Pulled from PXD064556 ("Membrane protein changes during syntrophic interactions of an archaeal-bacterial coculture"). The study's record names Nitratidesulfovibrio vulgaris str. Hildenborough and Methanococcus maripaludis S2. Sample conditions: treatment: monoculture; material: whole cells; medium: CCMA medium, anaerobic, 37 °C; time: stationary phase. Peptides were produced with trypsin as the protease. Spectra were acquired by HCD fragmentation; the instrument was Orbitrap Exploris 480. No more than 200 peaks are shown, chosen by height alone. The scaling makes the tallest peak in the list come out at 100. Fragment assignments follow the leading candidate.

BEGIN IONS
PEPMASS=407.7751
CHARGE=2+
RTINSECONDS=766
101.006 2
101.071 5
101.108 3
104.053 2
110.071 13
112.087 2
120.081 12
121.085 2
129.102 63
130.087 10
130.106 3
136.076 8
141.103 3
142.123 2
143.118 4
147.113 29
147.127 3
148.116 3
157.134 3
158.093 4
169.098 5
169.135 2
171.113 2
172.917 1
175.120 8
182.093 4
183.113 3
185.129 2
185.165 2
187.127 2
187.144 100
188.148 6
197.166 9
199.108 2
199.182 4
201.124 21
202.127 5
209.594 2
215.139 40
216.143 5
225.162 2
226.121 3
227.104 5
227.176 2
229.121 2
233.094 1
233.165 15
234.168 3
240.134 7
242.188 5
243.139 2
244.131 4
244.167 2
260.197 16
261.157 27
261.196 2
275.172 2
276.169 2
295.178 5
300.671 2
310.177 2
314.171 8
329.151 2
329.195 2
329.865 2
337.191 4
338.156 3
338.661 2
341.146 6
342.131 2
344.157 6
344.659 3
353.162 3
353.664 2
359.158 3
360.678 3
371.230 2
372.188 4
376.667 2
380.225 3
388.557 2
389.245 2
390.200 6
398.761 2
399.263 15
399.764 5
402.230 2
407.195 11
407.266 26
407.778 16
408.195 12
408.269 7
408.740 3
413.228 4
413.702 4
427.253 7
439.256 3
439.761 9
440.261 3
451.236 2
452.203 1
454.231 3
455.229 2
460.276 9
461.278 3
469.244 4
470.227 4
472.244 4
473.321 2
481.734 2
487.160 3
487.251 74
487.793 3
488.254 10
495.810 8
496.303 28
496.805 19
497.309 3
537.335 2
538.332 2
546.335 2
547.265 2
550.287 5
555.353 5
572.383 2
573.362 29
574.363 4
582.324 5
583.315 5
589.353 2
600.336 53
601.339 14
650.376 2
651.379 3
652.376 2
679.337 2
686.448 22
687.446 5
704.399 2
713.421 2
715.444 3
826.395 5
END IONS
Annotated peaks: 147.113: y1+ +K; 260.197: y2+ +L; 389.245: y3+ +E; 460.276: y4+ +A; 573.362: y5+ +I; 686.448: y6+ +I; 242.188: b2+ +KI; 555.353: b5+ +IAE; 129.102: y1-H2O+; 130.087: y1-NH3+; 371.230: y3-H2O+; 225.162: b2-NH3+; 537.335: b5-H2O+; 538.332: b5-NH3+; 101.108: a1+; 399.263: prec-NH3++; 407.778: prec++; 130.106: y1-H2O+ iso1; 148.116: y1+ iso1; 399.764: prec-NH3++ iso1; 461.278: y4+ iso1; 574.363: y5+ iso1; 687.446: y6+ iso1
Likeliest peptide: KIIAELK (prob. 75%); KLIAELK (prob. 25%)
The sequence fits with Ile and with Leu.
Measured neutral mass: 813.536 Da
Likely also present: TIIPENK/2 at m/z 407.74, with 215.139: b2+; 261.157: y2+; 390.200: y3+; 487.251: y4+; 600.336: y5+; 713.421: y6+